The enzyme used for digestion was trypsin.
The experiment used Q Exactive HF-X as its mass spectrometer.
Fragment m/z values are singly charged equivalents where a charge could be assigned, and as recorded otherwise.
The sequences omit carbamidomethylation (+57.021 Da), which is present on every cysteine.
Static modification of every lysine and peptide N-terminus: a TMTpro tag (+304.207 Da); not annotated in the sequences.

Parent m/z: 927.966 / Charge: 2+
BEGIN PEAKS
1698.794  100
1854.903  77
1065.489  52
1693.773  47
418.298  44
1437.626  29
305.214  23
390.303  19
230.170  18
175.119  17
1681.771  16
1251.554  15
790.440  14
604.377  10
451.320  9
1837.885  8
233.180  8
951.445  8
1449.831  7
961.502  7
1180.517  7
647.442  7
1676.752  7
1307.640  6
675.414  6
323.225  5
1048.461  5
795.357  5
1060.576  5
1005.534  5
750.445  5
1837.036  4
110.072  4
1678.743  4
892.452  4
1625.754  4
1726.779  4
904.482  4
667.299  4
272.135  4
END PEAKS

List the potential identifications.
LWADNGVQACFNR
Est. probability: 0.99
Close rivals: n/a

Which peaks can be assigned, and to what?
m/z 1065.489: y9
m/z 418.298: b1
m/z 1437.626: y12
m/z 305.214: whole tag
m/z 390.303: a1
m/z 175.119: y1
m/z 1251.554: y11
m/z 790.440: b4
m/z 604.377: b2
m/z 951.445: y8
m/z 961.502: b6
m/z 1180.517: y10
m/z 675.414: b3
m/z 1048.461: y9-NH3
m/z 795.357: y6
m/z 1060.576: b7
m/z 904.482: b5
m/z 667.299: y5
m/z 272.135: y2-NH3